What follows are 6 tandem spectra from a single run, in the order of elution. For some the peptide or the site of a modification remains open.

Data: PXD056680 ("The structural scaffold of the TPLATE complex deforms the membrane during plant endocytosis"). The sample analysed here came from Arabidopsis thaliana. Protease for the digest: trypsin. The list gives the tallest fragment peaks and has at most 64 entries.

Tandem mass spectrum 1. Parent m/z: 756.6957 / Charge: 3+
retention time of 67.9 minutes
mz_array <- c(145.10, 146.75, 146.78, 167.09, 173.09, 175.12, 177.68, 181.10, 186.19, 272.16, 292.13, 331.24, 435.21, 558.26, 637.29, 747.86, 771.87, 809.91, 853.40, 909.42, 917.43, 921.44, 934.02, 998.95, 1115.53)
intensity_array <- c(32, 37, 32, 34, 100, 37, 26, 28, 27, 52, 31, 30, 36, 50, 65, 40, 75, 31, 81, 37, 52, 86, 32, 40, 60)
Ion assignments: [(145.10, "a2"), (173.09, "b2"), (175.12, "y1"), (272.16, "b3"), (292.13, "int YQ"), (558.26, "y9(2+)"), (637.29, "y5"), (771.87, "y14(2+)"), (853.40, "y15(2+)"), (917.43, "y16(2+)"), (921.44, "y8"), (998.95, "y17(2+)"), (1115.53, "y9")]
Potential peptides: {"TAVYQYGGVDVH[Carbamidomethyl]GQVPSYDR": "low"}

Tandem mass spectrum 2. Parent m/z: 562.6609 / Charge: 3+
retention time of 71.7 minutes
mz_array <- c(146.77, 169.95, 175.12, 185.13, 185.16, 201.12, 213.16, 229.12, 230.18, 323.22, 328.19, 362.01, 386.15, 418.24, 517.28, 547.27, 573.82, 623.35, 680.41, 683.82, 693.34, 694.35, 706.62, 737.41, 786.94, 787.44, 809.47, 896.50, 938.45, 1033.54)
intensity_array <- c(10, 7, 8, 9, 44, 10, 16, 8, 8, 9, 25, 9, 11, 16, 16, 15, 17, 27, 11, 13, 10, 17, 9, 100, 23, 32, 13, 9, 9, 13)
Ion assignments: [(185.16, "a2"), (201.12, "int LS"), (213.16, "b2"), (229.12, "int DI"), (328.19, "b3"), (517.28, "y9(2+)"), (573.82, "y10(2+)"), (623.35, "y11(2+)"), (737.41, "y13(2+)"), (786.94, "y14(2+)"), (787.44, "y14(2+) iso1"), (809.47, "y7"), (1033.54, "y9")]
Potential peptides: {"IVDIVLSHQGIIHKN": "high"}

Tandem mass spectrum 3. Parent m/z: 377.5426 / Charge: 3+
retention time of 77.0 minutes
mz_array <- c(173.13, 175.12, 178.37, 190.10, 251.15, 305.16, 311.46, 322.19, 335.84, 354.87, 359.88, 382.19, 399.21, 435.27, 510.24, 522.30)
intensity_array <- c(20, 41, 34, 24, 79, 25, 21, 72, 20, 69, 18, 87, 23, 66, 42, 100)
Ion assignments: [(175.12, "y1"), (251.15, "b2"), (305.16, "b5(2+)"), (322.19, "y2"), (382.19, "b3"), (435.27, "y3"), (510.24, "b4"), (522.30, "y4")]
Potential peptides: {"LHMQVSLFR": "high"}

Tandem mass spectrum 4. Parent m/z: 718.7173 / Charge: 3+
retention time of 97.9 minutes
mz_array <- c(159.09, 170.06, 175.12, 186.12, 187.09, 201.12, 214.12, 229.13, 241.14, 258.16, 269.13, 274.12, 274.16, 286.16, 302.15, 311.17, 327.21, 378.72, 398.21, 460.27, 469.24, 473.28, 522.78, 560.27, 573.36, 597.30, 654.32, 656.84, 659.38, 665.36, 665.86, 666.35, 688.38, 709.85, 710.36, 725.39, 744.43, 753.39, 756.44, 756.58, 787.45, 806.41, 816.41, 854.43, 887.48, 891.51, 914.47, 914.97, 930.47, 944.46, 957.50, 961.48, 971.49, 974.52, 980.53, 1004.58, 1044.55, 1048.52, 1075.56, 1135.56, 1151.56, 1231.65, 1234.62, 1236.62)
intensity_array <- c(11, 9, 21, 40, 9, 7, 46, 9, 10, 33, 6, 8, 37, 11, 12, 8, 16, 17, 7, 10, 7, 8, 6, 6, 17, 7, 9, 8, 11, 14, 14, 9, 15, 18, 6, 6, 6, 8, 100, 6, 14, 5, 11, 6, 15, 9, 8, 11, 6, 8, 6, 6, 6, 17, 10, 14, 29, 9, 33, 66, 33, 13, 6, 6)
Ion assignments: [(175.12, "y1"), (186.12, "a2"), (214.12, "b2"), (327.21, "b3"), (378.72, "y8(2+)"), (398.21, "int PATQ"), (469.24, "int PATQA"), (473.28, "y5"), (597.30, "int PATQAQ"), (659.38, "y7"), (756.44, "y8"), (887.48, "y9"), (914.47, "y19(2+)"), (914.97, "y19(2+) iso1"), (974.52, "y10"), (980.53, "b10"), (1075.56, "y11"), (1231.65, "y13")]
Potential peptides: {"[Carbamidomethyl]-GVLPATQAQGVTSMPSVAAGVR": "medium"}

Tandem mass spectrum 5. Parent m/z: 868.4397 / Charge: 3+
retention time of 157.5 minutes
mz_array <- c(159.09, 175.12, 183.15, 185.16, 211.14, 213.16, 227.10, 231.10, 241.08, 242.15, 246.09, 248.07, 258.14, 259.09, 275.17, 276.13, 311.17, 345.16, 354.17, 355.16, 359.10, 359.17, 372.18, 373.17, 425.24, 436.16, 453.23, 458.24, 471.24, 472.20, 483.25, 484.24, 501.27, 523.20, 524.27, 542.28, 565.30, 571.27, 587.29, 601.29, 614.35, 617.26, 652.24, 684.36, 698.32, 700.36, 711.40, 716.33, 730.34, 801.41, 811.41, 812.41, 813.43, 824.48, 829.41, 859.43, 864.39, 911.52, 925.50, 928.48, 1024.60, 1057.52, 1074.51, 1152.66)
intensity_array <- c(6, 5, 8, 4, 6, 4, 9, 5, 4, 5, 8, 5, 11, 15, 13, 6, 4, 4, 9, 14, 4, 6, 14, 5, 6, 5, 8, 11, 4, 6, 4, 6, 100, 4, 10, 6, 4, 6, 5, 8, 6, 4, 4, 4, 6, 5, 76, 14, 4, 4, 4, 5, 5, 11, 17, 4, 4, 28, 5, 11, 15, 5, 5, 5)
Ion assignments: -
Potential peptides: no reliable match

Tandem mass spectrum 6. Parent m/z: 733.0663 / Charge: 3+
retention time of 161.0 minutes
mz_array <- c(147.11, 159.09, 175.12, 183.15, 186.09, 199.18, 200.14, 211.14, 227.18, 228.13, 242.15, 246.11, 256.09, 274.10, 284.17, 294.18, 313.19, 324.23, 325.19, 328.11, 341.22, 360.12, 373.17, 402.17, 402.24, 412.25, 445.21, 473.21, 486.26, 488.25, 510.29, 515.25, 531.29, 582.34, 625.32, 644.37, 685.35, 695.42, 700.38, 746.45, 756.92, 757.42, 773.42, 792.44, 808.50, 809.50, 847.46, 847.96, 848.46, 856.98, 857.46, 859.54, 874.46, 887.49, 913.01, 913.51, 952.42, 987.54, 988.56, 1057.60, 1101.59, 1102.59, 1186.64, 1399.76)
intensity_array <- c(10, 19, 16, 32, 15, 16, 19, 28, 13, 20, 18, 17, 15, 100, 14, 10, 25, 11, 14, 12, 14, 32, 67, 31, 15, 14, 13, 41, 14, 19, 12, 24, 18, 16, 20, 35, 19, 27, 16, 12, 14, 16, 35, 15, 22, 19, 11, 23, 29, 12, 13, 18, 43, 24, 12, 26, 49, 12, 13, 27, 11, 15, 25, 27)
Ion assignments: [(147.11, "y1"), (228.13, "int LGG"), (242.15, "int ALG"), (246.11, "a2"), (256.09, "b2-H2O"), (274.10, "b2"), (294.18, "y2"), (313.19, "int IQA"), (341.22, "int VIQ"), (373.17, "b3"), (412.25, "int VIQA"), (486.26, "b4"), (685.35, "b6"), (700.38, "y13(2+)"), (756.92, "y14(2+)"), (757.42, "y14(2+) iso1"), (792.44, "y15(2+)"), (847.46, "y16-H2O(2+)"), (847.96, "y16-NH3(2+)"), (848.46, "y16-NH3(2+) iso1"), (887.49, "y7"), (913.01, "y17(2+)"), (1057.60, "y9"), (1186.64, "y10"), (1399.76, "y13")]
Potential peptides: {"[Carbamidomethyl]-TDVIQALGGVEGILEHTLFK": "medium"}